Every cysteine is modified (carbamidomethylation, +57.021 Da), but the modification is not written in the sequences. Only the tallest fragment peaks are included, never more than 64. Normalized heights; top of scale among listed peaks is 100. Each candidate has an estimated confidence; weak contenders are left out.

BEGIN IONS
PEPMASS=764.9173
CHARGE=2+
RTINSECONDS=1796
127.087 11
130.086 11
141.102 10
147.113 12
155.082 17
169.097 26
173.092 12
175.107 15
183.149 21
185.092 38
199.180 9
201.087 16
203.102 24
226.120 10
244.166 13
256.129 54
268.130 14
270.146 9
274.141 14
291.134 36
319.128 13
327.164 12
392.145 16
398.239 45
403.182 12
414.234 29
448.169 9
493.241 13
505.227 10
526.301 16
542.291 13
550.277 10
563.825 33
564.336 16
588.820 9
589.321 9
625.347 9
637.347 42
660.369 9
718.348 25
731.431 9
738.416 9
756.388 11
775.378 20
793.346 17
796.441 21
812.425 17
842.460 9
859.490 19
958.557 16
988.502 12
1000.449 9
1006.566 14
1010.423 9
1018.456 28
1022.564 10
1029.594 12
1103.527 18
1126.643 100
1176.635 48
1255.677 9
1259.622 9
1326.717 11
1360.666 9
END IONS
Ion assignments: 130.086: y1-NH3, 147.113: y1, 175.107: a2, 185.092: b2-H2O, 203.102: b2, 256.129: b3-H2O, 274.141: b3, 403.182: b4, 563.825: y10++, 731.431: y6, 842.460: y7-NH3, 859.490: y7, 958.557: y8, 1029.594: y9, 1126.643: y10, 1255.677: y11, 1326.717: y12
Call: TTAEPAVQQTLLEK [99%]
Precursor mass error: +3.7 ppm; Protein match: CD99 molecule (CD99, A0A3Q1NN33); Protein positions: 173-186; Protein's organism: Bos taurus; Stretches of unproven order: Q9-E13

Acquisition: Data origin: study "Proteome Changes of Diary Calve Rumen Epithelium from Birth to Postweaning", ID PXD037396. Species of origin: Bos taurus. The sample: strain: Holstein; material: rumen epithelium. The sample was digested using trypsin. The instrument was Q Exactive HF, and the fragmentation method was HCD.